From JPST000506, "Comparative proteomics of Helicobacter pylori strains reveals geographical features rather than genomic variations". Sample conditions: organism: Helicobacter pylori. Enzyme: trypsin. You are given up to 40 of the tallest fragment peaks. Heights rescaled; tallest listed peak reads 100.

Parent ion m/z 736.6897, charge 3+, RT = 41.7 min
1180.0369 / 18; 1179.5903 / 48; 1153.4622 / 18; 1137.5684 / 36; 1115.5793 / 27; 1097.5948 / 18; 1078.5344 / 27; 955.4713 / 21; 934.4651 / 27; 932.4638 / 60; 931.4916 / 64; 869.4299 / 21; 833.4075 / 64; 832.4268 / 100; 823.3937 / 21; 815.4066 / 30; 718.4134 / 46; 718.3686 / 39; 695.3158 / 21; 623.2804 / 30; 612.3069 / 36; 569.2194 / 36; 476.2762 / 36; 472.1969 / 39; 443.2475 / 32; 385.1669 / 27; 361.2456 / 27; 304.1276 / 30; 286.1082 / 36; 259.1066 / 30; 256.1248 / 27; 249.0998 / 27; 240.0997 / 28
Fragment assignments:
m/z 259.1066: internal SNG
m/z 286.1082: b3-H2O
m/z 361.2456: y3
m/z 385.1669: b4-H2O
m/z 472.1969: b5-H2O
m/z 476.2762: y4
m/z 718.3686: y7
m/z 815.4066: y8-NH3
m/z 832.4268: y8
m/z 931.4916: y9
m/z 1078.5344: y10
m/z 1115.5793: y11-CH4SO
m/z 1179.5903: y11
Possible sequences:
#1 TDSVSNGPSALTM[+15.9949]VNGGQDLTK, probable
Modified residues: oxidation on M13; Elemental formula: C89H150N26O37S; Mass error: +4.4 ppm; Intensity explained: 46%; Bond coverage: 7 of 21; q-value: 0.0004; From protein: Flagellin A (flaA, P0A0S1); Organism: Helicobacter pylori